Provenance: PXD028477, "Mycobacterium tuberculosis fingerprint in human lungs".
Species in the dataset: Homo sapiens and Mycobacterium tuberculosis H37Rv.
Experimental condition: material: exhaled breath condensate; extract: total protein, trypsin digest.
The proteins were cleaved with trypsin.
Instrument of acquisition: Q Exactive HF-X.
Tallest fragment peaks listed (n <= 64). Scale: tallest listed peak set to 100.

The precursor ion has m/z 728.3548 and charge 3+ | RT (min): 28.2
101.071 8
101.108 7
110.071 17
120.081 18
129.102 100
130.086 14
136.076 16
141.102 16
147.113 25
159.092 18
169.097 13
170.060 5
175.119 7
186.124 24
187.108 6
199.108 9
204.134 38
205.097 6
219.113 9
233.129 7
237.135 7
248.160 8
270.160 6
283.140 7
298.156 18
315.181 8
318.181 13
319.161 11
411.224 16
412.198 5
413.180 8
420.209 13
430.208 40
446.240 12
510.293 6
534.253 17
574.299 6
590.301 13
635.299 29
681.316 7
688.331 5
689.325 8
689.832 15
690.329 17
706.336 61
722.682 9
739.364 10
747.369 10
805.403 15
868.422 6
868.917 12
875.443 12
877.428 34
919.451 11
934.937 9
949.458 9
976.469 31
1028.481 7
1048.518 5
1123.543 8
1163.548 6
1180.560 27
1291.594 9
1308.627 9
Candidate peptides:
  KWDPYK(cam)QGFGNVATNTDGK - 90%
Formula: C97H143N27O31 | Calculated monoisotopic mass: 2182.0443 Da | Precursor error: -0.8 ppm | Cleavages seen: 16 of 18 | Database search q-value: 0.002 | Stretches of unproven order: K1-W2, P4-Y5
Peak assignments: 101.071 immonium Q | 101.108 a1 | 120.081 immonium F | 129.102 y1-H2O | 130.086 y1-NH3 | 136.076 immonium Y | 147.113 y1 | 159.092 immonium W | 186.124 y2-H2O | 187.108 y2-NH3 | 204.134 y2 | 205.097 internal GF | 298.156 b2-NH3 | 315.181 b2 | 319.161 y3 | 412.198 b3-H2O | 413.180 b3-NH3 | 420.209 y4 | 430.208 b3 | 446.240 internal PYK(cam) | 534.253 y5 | 574.299 internal PYK(cam)Q | 635.299 y6 | 681.316 b11-NH3++ | 688.331 y7-H2O | 689.832 b11++ | 690.329 b5 | 706.336 y7 | 722.682 p-NH3+++ | 739.364 b12++ | 747.369 y14++ | 805.403 y8 | 868.422 y16-H2O++ | 868.917 y16-NH3++ | 875.443 b6 | 877.428 y16++ | 919.451 y9 | 934.937 y17++ | 976.469 y10 | 1123.543 y11 | 1180.560 y12 | 1291.594 y13-NH3 | 1308.627 y13